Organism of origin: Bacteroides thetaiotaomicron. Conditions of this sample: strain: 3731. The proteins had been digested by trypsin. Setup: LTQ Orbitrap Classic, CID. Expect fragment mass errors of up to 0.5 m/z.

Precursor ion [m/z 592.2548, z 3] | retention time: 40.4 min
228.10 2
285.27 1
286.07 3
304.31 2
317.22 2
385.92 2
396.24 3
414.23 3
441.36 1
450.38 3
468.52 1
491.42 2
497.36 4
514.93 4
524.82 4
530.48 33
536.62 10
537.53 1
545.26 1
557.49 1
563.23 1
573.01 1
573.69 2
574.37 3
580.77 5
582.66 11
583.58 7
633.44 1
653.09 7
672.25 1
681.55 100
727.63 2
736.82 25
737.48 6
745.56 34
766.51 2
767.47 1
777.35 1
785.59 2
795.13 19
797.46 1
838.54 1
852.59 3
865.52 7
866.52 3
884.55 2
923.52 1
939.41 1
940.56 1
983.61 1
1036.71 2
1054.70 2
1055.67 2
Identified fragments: 681.55 y11(2+); 745.56 y12(2+); 530.48 y13(3+); 795.13 y13(2+); 653.09 y10(2+); 497.36 y12(3+); 514.93 y8(2+); 396.24 b4-18; 450.38 y7(2+); 414.23 b4; 852.59 y14(2+); 304.31 y2
Possible identities:
  ADVQGEFEEHAEEER 99%
Mods: none
Elemental formula: C73H107N21O31
Mass error: -0.9 ppm
Backbone bonds with an ion: 8 of 14
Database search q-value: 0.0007
Protein's organism: Bacteroides thetaiotaomicron
Order not shown by the fragments: E6-F7, E9-E13, E14-R15